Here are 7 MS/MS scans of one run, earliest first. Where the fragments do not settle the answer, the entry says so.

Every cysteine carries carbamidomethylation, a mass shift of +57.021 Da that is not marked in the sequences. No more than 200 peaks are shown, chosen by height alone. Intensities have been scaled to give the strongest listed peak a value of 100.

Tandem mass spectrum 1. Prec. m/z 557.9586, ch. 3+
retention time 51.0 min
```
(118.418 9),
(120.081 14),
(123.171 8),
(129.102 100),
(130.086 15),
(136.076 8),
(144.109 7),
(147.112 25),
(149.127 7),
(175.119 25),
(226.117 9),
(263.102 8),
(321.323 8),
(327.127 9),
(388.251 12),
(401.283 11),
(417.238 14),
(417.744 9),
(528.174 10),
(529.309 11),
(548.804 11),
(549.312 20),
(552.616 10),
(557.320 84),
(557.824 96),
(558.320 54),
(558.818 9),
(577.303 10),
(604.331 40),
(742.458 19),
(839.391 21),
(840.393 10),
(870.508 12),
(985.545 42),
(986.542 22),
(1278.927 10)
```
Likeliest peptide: KGYEVFDTKTDGAIK - good
Modifications: none
Bonds covered: 5 of 14
Fragment assignments: 129.102 -> y1-H2O | 604.331 -> y6 | 147.112 -> y1 | 839.391 -> b7 | 130.086 -> y1-NH3 | 120.081 -> immonium F | 417.238 -> y8²⁺ | 388.251 -> y4 | 840.393 -> b7 iso1 | 577.303 -> b5 | 417.744 -> y8²⁺ iso1 | 136.076 -> immonium Y

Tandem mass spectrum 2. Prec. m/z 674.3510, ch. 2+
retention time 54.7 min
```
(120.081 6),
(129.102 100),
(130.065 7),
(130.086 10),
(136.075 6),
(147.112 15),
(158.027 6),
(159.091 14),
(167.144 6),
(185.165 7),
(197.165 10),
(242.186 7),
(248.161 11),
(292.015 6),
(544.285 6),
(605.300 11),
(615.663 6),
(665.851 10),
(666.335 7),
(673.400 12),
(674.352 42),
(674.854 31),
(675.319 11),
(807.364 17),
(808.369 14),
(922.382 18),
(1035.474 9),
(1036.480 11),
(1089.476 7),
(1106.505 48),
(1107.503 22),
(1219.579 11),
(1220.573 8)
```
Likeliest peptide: KIALDSDGNWTK - firm
Modifications: none
Bonds covered: 8 of 11
Fragment assignments: 129.102 -> y1-H2O | 1106.505 -> y10 | 1107.503 -> y10 iso1 | 922.382 -> y8 | 807.364 -> y7 | 147.112 -> y1 | 159.091 -> immonium W | 808.369 -> y7 iso1 | 1036.480 -> y9 iso1 | 1219.579 -> y11 | 605.300 -> y5 | 248.161 -> y2 | 130.086 -> y1-NH3 | 1035.474 -> y9 | 1220.573 -> y11 iso1 | 1089.476 -> y10-NH3 | 242.186 -> b2

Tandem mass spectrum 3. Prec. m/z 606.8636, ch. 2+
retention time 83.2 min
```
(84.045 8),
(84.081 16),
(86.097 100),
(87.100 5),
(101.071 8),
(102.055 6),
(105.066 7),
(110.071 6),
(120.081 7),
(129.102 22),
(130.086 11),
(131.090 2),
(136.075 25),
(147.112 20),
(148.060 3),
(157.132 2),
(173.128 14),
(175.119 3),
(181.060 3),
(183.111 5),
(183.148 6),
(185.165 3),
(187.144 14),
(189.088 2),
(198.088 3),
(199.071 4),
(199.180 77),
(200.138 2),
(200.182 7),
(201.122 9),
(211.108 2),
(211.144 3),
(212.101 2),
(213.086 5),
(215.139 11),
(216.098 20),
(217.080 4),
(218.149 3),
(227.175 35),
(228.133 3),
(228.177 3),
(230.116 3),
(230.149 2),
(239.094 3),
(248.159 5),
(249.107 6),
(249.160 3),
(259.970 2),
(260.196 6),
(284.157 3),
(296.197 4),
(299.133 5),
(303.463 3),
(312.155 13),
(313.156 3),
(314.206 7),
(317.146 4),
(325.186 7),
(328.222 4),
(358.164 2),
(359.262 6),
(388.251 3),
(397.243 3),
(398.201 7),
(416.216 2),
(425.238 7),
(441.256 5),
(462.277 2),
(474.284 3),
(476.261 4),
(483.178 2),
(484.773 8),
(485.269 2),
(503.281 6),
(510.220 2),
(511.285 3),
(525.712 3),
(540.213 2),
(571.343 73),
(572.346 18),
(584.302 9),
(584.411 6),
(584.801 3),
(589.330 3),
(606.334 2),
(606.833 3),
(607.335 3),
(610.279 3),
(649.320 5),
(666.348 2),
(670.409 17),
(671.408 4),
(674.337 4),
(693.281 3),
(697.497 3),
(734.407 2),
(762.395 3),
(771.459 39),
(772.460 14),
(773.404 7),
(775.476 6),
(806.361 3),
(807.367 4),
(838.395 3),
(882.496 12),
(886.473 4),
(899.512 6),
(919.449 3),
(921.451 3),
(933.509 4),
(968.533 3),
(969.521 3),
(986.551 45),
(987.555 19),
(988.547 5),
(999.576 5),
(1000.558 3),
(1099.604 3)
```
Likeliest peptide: LLSQTVPDVIK - firm
Modifications: none
Bonds covered: 8 of 10
Fragment assignments: 86.097 -> immonium L/I | 199.180 -> a2 | 571.343 -> y5 | 986.551 -> y9 | 771.459 -> y7 | 227.175 -> b2 | 129.102 -> y1-H2O | 147.112 -> y1 | 216.098 -> SQ internal | 987.555 -> y9 iso1 | 572.346 -> y5 iso1 | 670.409 -> y6 | 84.081 -> immonium K-NH3 | 772.460 -> y7 iso1 | 173.128 -> LS-CO internal | 312.155 -> VPD internal | 882.496 -> y8-NH3 | 130.086 -> y1-NH3 | 201.122 -> LS internal | 101.071 -> immonium Q | 484.773 -> y9-H2O²⁺ | 84.045 -> immonium Q-NH3 | 314.206 -> b3 | 200.182 -> a2 iso1 | 425.238 -> b4-NH3 | 260.196 -> y2 | 899.512 -> y8 | 359.262 -> y3 | 183.111 -> LS-H2O internal | 299.133 -> SQT-H2O internal | 441.256 -> y8-H2O²⁺ | 87.100 -> immonium L/I iso1 | 213.086 -> PD internal | 671.408 -> y6 iso1 | 317.146 -> SQT internal | 296.197 -> b3-H2O | 969.521 -> y9-NH3 | 228.177 -> b2 iso1 | 968.533 -> y9-H2O | 198.088 -> SQ-H2O internal | 313.156 -> VPD internal iso1 | 131.090 -> y1-NH3 iso1 | 416.216 -> SQTV internal

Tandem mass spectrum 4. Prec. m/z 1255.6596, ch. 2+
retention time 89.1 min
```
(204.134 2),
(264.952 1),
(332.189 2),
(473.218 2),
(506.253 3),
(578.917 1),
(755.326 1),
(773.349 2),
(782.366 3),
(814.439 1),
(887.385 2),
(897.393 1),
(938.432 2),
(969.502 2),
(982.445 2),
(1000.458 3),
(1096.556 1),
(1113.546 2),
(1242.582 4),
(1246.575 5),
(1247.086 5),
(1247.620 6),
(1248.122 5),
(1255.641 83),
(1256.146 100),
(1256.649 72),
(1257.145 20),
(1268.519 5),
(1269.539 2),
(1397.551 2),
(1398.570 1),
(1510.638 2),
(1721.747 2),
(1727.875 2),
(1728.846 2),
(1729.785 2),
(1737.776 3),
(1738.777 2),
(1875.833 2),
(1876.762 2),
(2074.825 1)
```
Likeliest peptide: LLRAEAEGEGQQGMLLVGNVGVNR - tentative
Fragment assignments: 1727.875 -> y17 | 969.502 -> b9 | 814.439 -> y8

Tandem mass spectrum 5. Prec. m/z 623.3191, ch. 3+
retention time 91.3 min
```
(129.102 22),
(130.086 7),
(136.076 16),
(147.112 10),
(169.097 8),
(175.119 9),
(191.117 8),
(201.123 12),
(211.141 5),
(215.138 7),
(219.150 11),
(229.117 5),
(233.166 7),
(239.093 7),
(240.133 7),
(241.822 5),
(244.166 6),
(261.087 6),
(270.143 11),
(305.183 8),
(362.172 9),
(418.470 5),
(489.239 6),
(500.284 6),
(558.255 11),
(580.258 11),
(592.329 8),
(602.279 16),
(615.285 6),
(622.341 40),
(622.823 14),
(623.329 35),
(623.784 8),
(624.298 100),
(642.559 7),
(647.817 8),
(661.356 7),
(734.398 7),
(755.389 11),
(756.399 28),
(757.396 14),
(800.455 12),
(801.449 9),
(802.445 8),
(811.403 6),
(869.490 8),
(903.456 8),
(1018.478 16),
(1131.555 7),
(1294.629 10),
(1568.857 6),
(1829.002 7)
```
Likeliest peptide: VFDLVYLDEQQGDKAK - good
Modifications: none
Bonds covered: 7 of 15
Fragment assignments: 756.399 -> y7-H2O | 129.102 -> y1-H2O | 136.076 -> immonium Y | 1018.478 -> y9 | 757.396 -> y7-H2O iso1 | 201.123 -> y2-NH3 | 219.150 -> a2 | 1294.629 -> y11 | 147.112 -> y1 | 362.172 -> b3 | 647.817 -> y11²⁺ | 903.456 -> y8 | 1131.555 -> y10 | 130.086 -> y1-NH3 | 500.284 -> y5-H2O | 811.403 -> y14²⁺

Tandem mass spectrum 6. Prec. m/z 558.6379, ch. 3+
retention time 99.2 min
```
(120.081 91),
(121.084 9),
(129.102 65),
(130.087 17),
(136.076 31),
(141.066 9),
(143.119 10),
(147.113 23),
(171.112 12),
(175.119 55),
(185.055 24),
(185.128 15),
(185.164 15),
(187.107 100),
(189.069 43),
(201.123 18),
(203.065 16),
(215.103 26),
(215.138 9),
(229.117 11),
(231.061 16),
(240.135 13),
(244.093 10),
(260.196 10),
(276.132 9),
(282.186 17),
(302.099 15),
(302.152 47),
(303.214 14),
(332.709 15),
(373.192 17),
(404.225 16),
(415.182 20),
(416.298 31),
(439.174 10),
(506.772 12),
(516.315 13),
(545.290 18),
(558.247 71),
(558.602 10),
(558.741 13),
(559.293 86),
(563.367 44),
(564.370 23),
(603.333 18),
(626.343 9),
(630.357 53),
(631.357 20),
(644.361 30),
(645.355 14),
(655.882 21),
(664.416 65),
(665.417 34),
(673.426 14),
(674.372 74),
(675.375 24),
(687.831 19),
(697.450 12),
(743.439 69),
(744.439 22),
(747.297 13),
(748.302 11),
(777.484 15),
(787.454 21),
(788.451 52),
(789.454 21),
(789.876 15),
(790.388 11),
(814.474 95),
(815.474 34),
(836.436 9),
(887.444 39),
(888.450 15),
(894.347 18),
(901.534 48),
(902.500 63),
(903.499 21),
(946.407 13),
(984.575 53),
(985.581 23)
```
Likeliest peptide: KVETSVQDIADDLIK - firm
Modifications: none
Bonds covered: 7 of 14
Fragment assignments: 674.372 -> y6 | 129.102 -> y1-H2O | 887.444 -> b8 | 644.361 -> b6 | 675.375 -> y6 iso1 | 147.113 -> y1 | 787.454 -> y7 | 603.333 -> y5 | 545.290 -> b5 | 130.087 -> y1-NH3 | 888.450 -> b8 iso1 | 506.772 -> y9-H2O²⁺ | 260.196 -> y2 | 626.343 -> b6-H2O
Probably co-isolated: MGLAINELVR (2+, m/z 558.32): 175.119 -> y1 | 189.069 -> b2 | 302.152 -> b3 | 373.192 -> b4 | 516.315 -> y4 | 630.357 -> y5 | 743.439 -> y6 | 814.474 -> y7 | 984.575 -> y9

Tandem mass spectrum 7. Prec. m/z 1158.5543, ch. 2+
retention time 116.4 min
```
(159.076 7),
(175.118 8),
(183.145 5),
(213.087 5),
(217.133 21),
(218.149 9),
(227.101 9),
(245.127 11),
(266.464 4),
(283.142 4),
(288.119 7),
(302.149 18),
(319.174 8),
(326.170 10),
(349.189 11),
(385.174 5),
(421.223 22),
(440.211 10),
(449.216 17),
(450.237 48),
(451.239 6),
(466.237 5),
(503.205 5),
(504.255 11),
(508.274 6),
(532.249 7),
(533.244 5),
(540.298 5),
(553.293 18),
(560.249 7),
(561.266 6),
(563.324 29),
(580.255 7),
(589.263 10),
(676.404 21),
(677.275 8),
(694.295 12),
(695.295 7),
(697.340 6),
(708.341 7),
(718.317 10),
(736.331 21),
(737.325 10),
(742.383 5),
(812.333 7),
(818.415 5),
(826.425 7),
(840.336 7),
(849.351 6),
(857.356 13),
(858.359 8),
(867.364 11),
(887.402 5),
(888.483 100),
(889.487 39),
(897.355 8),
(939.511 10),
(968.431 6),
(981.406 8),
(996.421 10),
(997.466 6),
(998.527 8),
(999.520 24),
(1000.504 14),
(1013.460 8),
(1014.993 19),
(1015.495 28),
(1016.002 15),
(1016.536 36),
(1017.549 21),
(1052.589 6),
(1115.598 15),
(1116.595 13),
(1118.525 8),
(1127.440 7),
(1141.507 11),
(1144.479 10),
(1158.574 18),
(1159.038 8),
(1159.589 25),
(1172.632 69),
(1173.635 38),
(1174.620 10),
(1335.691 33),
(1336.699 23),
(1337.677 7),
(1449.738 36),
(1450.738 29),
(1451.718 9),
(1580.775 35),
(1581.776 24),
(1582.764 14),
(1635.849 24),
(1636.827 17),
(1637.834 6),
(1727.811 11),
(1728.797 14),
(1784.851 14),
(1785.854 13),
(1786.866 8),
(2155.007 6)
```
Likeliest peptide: TGEPFGFMNYGVQPDIITMAK - firm
Modifications: none
Bonds covered: 17 of 20
Fragment assignments: 888.483 -> y8 | 1172.632 -> y11 | 450.237 -> y4 | 889.487 -> y8 iso1 | 1173.635 -> y11 iso1 | 1449.738 -> y13 | 1016.536 -> y9 | 1580.775 -> y14 | 1335.691 -> y12 | 563.324 -> y5 | 1450.738 -> y13 iso1 | 1015.495 -> y18²⁺ iso1 | 1581.776 -> y14 iso1 | 999.520 -> y9-NH3 | 1336.699 -> y12 iso1 | 736.331 -> b7 | 217.133 -> PF-CO internal | 676.404 -> y6 | 1014.993 -> y18²⁺ | 302.149 -> PFG internal | 449.216 -> PFGF internal | 1115.598 -> y10 | 1016.002 -> y18²⁺ iso2 | 1784.851 -> y16 | 1785.854 -> y16 iso1 | 1116.595 -> y10 iso1 | 694.295 -> PFGFMN internal | 349.189 -> y3 | 245.127 -> PF internal | 867.364 -> b8 | 1727.811 -> y15 | 440.211 -> VQPD internal | 326.170 -> PDI internal | 1144.479 -> b10 | 718.317 -> b7-H2O | 589.263 -> b6 | 218.149 -> y2 | 227.101 -> EP internal | 998.527 -> y9-H2O | 1786.866 -> y16 iso2 | 981.406 -> b9 | 695.295 -> PFGFMN internal iso1 | 532.249 -> b5 | 159.076 -> b2 | 580.255 -> PFGFM internal | 1127.440 -> b10-NH3 | 288.119 -> b3 | 849.351 -> b8-H2O | 451.239 -> y4 iso1 | 561.266 -> a6 | 213.087 -> PD internal | 540.298 -> PDIIT internal | 385.174 -> b4

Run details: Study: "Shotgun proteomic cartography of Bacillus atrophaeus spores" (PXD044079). Origin (species): Bacillus atrophaeus ATCC 9372. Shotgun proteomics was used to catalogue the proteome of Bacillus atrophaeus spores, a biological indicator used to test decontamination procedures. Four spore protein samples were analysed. Spore proteins briefly migrated on SDS-PAGE, excised as a single band, trypsin digested, and analysed by LC-MS/MS on a Q Exactive HF. Sample conditions: strain: ATCC 9372; material: spores; extract: SDS-PAGE single band, trypsin digest. Enzymatic digestion was performed using trypsin. For these measurements the instrument was Q Exactive HF.